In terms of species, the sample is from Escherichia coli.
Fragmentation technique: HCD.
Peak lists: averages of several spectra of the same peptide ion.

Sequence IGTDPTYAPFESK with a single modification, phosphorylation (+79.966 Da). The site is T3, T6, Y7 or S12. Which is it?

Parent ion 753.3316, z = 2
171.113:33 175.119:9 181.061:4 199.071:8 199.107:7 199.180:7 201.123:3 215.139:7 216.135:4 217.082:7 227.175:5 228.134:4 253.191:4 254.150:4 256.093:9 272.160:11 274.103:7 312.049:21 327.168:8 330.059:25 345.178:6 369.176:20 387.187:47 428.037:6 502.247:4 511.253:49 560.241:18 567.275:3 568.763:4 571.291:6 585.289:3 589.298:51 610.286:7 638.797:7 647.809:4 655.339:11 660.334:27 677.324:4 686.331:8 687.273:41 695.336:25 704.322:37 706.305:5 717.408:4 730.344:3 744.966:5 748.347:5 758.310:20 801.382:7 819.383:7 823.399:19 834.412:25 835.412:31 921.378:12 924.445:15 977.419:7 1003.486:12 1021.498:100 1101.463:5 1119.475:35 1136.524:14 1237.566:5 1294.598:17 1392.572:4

y5 at 687.273, y6 at 758.310 and b8 at 819.383 can be matched with the modification on S12, but not with it on Y7. Ion evidence (y5 at 687.273, y6 at 758.310 and y7 at 921.378) fits S12, not T6. Ion evidence (b4 at 387.187, y5 at 687.273 and y9 at 1119.475) fits S12, not T3. The residue carrying it is S12: IGTDPTYAPFES(+79.97)K.

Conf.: near certain, 99%
Explained peaks: y9-H3PO4 = 1021.498 | y5-H3PO4 = 589.298 | y9-H3PO4 2+ = 511.253 | b4 = 387.187 | y5 = 687.273 | y9 = 1119.475 | b2 = 171.113 | y6-H3PO4 = 660.334 | y6 = 758.310 | b4-H2O = 369.176 | y7-H3PO4 = 823.399 | y9 2+ = 560.241 | y12-H3PO4 = 1294.598 | y8-H3PO4 = 924.445 | y10-H3PO4 = 1136.524 | y7 = 921.378 | b3 = 272.160 | GTD-H2O internal = 256.093 | TD-H2O internal = 199.071 | PT internal = 199.107 | TD internal = 217.082 | b8 = 819.383 | b8-H2O = 801.382 | GTD internal = 274.103 | y3-H3PO4 = 345.178 | b7 = 748.347 | y9-H2O = 1101.463 | y11-H3PO4 = 1237.566 | PTYAPF internal = 677.324 | y2-H3PO4 = 216.135 | b3-H2O = 254.150 | y12 = 1392.572 | y10-H3PO4 2+ = 568.763 | b7-H2O = 730.344 | b6-H2O = 567.275 | b6 = 585.289